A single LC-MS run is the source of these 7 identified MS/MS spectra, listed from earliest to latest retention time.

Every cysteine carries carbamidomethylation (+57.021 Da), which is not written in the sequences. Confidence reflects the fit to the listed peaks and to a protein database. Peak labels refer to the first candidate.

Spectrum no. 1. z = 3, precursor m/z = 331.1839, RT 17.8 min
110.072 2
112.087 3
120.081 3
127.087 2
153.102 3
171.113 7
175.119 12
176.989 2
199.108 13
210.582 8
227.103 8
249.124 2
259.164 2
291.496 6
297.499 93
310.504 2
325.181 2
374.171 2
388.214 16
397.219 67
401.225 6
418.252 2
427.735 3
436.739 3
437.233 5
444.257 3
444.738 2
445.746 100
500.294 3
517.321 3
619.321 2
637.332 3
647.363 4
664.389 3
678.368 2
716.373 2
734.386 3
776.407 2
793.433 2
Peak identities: y1 +R 175.119; y3 +SR 418.252; y4 +V 517.321; y4^2+ 259.164; y5 +F 664.389; y6 +E 793.433; y6^2+ 397.219; y7^2+ +P 445.746; y7^3+ 297.499; b2 +TP 199.108; y3-NH3 401.225; y4-NH3 500.294; y5-NH3 647.363; y6-NH3 776.407; y6-H2O^2+ 388.214; y7-H2O^2+ 436.739; y7-NH3^2+ 437.233; a2 171.113; prec-H2O^3+ 325.181; internal PE 227.103; internal PEF 374.171; internal PEFVSR 716.373; immonium R-NH3 112.087; immonium F 120.081
ID: TPEFVSRR
P(correct): 99%
PTMs: none
Intensity explained: 89%
Bonds covered: 6 of 7
Precursor neutral mass: 990.530 Da

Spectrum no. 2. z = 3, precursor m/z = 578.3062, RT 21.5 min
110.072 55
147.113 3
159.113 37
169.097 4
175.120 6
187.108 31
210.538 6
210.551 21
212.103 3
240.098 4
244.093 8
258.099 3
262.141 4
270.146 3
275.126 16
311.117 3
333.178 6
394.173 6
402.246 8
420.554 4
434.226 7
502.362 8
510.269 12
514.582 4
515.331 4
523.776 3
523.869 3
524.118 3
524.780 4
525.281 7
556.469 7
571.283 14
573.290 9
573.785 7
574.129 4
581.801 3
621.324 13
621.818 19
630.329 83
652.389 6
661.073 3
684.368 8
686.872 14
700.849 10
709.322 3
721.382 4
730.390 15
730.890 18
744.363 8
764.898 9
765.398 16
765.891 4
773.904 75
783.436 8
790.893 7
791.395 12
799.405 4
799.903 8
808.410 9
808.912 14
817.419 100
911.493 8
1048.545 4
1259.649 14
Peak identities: y1 +K 147.113; y2 +D 262.141; y3 +A 333.178; y4 +T 434.226; y5 +H 571.283; y6 +I 684.368; y7 +V 783.436; y8 +Q 911.493; y9 +H 1048.545; y9^2+ 524.780; y10^2+ +N 581.801; y11 +P 1259.649; y11^2+ 630.329; y12^2+ +L 686.872; y13^2+ +S 730.390; y14^2+ +S 773.904; y15^2+ +S 817.419; b2 +VS 187.108; y11-H2O^2+ 621.324; y11-NH3^2+ 621.818; y13-H2O^2+ 721.382; y14-H2O^2+ 764.898; y14-NH3^2+ 765.398; y15-H2O^2+ 808.410; y15-NH3^2+ 808.912; b2-H2O 169.097; a2 159.113; internal PN 212.103; immonium H 110.072; y13^2+ 13C 730.890
ID: VSSSLPNHQVIHTADK
P(correct): 99%
PTMs: none
Intensity explained: 73%
Bonds covered: 15 of 15
Precursor neutral mass: 1731.897 Da

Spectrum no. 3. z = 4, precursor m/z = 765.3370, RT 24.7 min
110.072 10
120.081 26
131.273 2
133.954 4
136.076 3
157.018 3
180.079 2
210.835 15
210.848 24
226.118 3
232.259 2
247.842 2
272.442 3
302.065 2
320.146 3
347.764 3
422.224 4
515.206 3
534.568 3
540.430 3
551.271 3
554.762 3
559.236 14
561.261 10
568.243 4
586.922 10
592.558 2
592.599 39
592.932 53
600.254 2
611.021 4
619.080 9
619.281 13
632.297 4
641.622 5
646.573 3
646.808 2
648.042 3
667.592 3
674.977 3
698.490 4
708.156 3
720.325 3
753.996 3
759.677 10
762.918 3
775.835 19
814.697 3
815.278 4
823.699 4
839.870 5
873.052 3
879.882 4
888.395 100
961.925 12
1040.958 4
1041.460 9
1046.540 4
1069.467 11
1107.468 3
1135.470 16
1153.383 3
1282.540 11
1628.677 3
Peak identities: y4 422.224; y5 +E 551.271; y14^2+ 775.835; y15^2+ +Q 839.870; y16^2+ +P 888.395; y16^3+ 592.599; y17^2+ +F 961.925; y17^3+ 641.622; y19^2+ +SA 1040.958; y20^2+ +G 1069.467; b10 1135.470; b10^2+ 568.243; b11 +F 1282.540; y16-NH3^2+ 879.882; b10-H2O^2+ 559.236; internal PQ 226.118; immonium F 120.081; immonium Y 136.076; y16^3+ 13C 592.932; y19^2+ 13C 1041.460
ID: DNRQENYGSAFPQGGENRNENEESTSK via the M+1 peak
P(correct): 90%
PTMs: none
Intensity explained: 62%
Bonds covered: 8 of 26
Precursor neutral mass: 3057.319 Da (M+1 peak)

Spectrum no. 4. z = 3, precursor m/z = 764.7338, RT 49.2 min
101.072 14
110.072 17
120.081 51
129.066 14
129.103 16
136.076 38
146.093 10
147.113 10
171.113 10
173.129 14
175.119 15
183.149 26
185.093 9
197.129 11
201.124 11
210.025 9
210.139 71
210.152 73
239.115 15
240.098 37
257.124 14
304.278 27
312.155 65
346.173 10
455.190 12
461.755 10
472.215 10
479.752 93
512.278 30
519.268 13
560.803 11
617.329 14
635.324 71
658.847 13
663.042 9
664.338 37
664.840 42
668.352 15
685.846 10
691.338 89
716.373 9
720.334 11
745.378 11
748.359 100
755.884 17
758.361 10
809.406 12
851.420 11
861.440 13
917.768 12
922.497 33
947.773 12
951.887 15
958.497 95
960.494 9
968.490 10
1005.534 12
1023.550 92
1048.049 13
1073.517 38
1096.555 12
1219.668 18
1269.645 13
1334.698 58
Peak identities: y1 +R 175.119; y7 691.338; y7^2+ 346.173; y8 +G 748.359; y9 +L 861.440; y10 +P 958.497; y10^2+ 479.752; y11 +D 1073.517; y13 +PV 1269.645; y13^2+ 635.324; y14^2+ +T 685.846; b7 809.406; b8 +I 922.497; b8^2+ 461.755; b9 +T 1023.550; b9^2+ 512.278; b10^2+ +P 560.803; b11 +V 1219.668; b12 +D 1334.698; b13^2+ +P 716.373; b9-H2O 1005.534; b12-H2O^2+ 658.847; a2 171.113; internal PS 185.093; internal PV 197.129; internal PVD 312.155
ID: TPPERDLITPVDPLGPSTGSSR
P(correct): 90%
PTMs: none
Intensity explained: 55%
Bonds covered: 10 of 21
Precursor neutral mass: 2291.180 Da

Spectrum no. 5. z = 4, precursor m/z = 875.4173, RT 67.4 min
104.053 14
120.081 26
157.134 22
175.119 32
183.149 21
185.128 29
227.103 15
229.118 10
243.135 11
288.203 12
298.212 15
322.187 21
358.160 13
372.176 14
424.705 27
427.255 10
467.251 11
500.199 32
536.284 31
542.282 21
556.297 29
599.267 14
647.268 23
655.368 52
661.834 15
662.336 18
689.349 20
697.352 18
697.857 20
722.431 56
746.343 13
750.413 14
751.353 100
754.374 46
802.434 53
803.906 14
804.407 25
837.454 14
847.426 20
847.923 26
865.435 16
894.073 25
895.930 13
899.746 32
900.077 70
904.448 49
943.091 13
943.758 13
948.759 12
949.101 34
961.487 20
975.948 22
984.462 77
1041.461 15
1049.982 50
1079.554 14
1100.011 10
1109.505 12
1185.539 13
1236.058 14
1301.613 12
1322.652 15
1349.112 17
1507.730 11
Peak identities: y1 +R 175.119; y2 +I 288.203; y6 722.431; y7 +D 837.454; y9 +NQ 1079.554; y11 +GW 1322.652; y11^2+ 661.834; y12^2+ +A 697.352; y13 +N 1507.730; y13^2+ 754.374; y14^2+ +V 803.906; y15^2+ +S 847.426; y16^2+ +N 904.448; y17^2+ +C 984.462; y18^2+ +M 1049.982; y21^2+ +GDV 1185.539; y22^2+ +T 1236.058; y24^2+ +PE 1349.112; y24^3+ 899.746; y25^3+ +F 948.759; b2 +AL 185.128; b3 +I 298.212; b4 +E 427.255; b5 +E 556.297; b6 +V 655.368; b7 +F 802.434; y16-NH3^2+ 895.930; y17-NH3^2+ 975.948; y18-NH3^2+ 1041.461; a2 157.134; internal PE 227.103; internal EV 229.118; internal IE 243.135; internal EEV 358.160; internal IEE 372.176; internal PETGD 500.199; internal PETGDV 599.267; immonium M 104.053; immonium F 120.081; y11^2+ 13C 662.336; y12^2+ 13C 697.857; y14^2+ 13C 804.407; y15^2+ 13C 847.923; y24^3+ 13C 900.077; y25^3+ 13C 949.101
ID: ALIEEVFPETGDVMCNSVNAGWNQDPTHVIR
P(correct): 99%
PTMs: only the fixed ones
Intensity explained: 73%
Bonds covered: 21 of 30
Precursor neutral mass: 3497.640 Da

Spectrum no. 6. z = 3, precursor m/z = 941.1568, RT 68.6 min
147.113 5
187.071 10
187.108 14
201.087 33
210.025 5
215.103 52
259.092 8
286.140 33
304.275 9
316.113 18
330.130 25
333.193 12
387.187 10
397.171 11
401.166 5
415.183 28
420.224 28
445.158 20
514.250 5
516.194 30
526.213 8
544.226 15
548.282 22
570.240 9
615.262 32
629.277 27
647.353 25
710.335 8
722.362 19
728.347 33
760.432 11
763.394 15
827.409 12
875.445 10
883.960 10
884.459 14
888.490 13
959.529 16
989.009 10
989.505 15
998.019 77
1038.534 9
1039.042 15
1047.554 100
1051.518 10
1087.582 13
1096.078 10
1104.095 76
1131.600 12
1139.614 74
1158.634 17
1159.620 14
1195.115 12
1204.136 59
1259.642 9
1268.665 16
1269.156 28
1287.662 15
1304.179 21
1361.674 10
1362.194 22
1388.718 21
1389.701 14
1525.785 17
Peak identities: y1 +K 147.113; y2 +W 333.193; y3 +S 420.224; y4 +Q 548.282; y5 +V 647.353; y6 +I 760.432; y7 +Q 888.490; y8 +A 959.529; y9 +Q 1087.582; y10 +A 1158.634; y11 +E 1287.662; y12 +T 1388.718; y13 +H 1525.785; y13^2+ 763.394; y15^2+ +QL 883.960; y17^2+ +DL 998.019; y18^2+ +V 1047.554; y19^2+ +L 1104.095; y20^2+ +A 1139.614; y21^2+ +E 1204.136; y22^2+ +E 1268.665; y23^2+ +A 1304.179; y24^2+ +D 1361.674; b2 +VD 215.103; b3 +A 286.140; b4 +E 415.183; b5 +E 544.226; b6 +A 615.262; b7 +L 728.347; b8 +V 827.409; y15-NH3^2+ 875.445; y17-H2O^2+ 989.009; y17-NH3^2+ 989.505; y18-NH3^2+ 1039.042; y22-H2O^2+ 1259.642; b4-H2O 397.171; b5-H2O 526.213; b7-H2O 710.335; a2 187.108; a4 387.187; internal DA 187.071; internal AE 201.087; internal EE 259.092; internal DAE 316.113; internal AEE 330.130; internal AEEA 401.166; internal DAEE 445.158; y15^2+ 13C 884.459; y22^2+ 13C 1269.156
ID: VDAEEALVDLQLHTEAQAQIVQSWK
P(correct): 99%
PTMs: none
Intensity explained: 85%
Bonds covered: 22 of 24
Precursor neutral mass: 2820.449 Da

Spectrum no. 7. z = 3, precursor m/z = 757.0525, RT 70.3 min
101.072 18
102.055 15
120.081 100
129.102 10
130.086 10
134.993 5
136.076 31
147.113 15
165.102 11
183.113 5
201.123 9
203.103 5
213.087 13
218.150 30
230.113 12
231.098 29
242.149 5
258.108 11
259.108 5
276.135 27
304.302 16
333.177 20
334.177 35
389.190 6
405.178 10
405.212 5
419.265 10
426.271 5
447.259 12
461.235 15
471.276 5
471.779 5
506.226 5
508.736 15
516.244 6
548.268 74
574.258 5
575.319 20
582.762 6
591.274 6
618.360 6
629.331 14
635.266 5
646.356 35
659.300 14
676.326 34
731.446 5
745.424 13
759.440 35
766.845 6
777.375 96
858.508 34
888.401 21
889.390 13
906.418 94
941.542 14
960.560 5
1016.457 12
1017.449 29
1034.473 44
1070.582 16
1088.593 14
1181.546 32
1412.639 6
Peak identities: y1 +K 147.113; y2 +A 218.150; y3 +D 333.177; y4 +Q 461.235; y5 +S 548.268; y6 +Q 676.326; y7 +T 777.375; y7^2+ 389.190; y8 +E 906.418; y9 +Q 1034.473; y10 +F 1181.546; y10^2+ 591.274; b3 +LGY 334.177; b4 +L 447.259; b5 +Q 575.319; b6 +A 646.356; b7 +L 759.440; b8 +V 858.508; b10 +TE 1088.593; y1-H2O 129.102; y1-NH3 130.086; y2-NH3 201.123; y6-NH3 659.300; y8-H2O 888.401; y8-NH3 889.390; y9-H2O 1016.457; y9-NH3 1017.449; y9-H2O^2+ 508.736; y10-NH3^2+ 582.762; b6-NH3 629.331; b9-H2O 941.542; b10-H2O 1070.582; a4 419.265; a6 618.360; a7 731.446; internal TE-CO 203.103; internal TE-H2O 213.087; internal TQ 230.113; internal TE 231.098; internal LQ 242.149; internal QE 258.108; internal FQ 276.135; internal EFQ 405.178; internal YLQ 405.212; internal LQAL 426.271; internal TEFQ 506.226; immonium Q 101.072; immonium E 102.055; immonium F 120.081; immonium Y 136.076
ID: LGYLQALVTEFQETQSQDAK
P(correct): 99%
PTMs: none
Intensity explained: 92%
Bonds covered: 16 of 19
Precursor neutral mass: 2268.136 Da

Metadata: In terms of species, the sample is from Homo sapiens. Experimental condition: strain: U2OS; material: cells; method: Q Exactive HF; fraction: F4. Protein cleavage by trypsin. The technique used to fragment the peptides was HCD.